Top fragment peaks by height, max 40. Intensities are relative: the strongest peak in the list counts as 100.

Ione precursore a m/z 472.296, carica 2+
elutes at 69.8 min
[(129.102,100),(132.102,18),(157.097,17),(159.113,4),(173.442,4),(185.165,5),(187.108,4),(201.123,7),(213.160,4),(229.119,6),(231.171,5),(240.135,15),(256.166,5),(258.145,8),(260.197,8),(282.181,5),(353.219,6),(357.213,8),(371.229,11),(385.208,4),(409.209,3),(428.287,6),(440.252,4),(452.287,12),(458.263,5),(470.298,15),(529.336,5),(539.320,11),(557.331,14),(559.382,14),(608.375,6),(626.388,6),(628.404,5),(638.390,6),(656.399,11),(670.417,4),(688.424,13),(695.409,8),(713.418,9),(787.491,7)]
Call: GVVEKLSVL
Reliability: secure, 99%
Other candidates: -
Mods: none; Formula: C43H78N10O13; Monoisotopic mass: 942.5750 Da; Intensity explained: 77%; Bonds covered: 6 of 8; Species: Homo sapiens
Marked peaks:
a2 129.102
y1 132.102
b2 157.097
int. SV-28 159.113
int. SV 187.108
int. LS 201.123
y2-18 213.160
int. VE 229.119
y2 231.171
int. EK-18 240.135
b3 256.166
int. EK 258.145
int. EKL-18 353.219
b7(2+) 357.213
int. EKL 371.229
b4 385.208
int. KLSV 428.287
int. EKLS 458.263
int. VEKL 470.298
y5 559.382
b6-18 608.375
b6 626.388
y6-18 670.417
y6 688.424
b7-18 695.409
b7 713.418
y7 787.491

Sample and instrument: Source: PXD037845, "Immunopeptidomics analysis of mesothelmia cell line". The biological material was derived from Homo sapiens. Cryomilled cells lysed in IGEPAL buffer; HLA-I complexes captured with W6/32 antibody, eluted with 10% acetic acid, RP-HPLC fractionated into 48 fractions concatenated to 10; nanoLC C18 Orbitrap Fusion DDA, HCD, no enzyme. No digest: the peptides were measured without adding a protease. Source instrument: Orbitrap Fusion.